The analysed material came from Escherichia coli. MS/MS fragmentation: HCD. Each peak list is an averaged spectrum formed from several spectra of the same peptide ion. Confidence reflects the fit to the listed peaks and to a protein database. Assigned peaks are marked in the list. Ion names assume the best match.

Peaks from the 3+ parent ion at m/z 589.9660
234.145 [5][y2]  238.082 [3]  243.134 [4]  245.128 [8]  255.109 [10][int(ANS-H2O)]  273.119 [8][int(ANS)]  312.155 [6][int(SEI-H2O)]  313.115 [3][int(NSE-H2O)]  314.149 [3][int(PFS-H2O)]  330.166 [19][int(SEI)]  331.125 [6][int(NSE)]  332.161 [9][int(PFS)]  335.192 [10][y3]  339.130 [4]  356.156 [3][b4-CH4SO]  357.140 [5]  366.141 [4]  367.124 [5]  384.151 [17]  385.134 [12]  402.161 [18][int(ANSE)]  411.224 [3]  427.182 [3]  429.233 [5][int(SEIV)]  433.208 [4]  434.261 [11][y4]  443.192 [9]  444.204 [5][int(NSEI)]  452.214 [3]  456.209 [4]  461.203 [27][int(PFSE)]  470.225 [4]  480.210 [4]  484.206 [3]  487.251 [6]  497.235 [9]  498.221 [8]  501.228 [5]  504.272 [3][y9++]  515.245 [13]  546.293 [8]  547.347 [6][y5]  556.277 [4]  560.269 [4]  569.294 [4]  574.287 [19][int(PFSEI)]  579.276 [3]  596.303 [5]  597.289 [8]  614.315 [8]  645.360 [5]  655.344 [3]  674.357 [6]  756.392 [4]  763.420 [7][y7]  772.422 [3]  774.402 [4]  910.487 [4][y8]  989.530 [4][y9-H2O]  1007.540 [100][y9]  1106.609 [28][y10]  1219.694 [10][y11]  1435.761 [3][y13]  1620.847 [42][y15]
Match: M[Oxidation]ANSEIVPFSEIVTSK
Reliability: 99%
Molecular formula: C77H126N18O27S; Bond coverage: 11 of 15; Order not shown by the fragments: A2-N3, S4-E5, S10-E11, S15-K16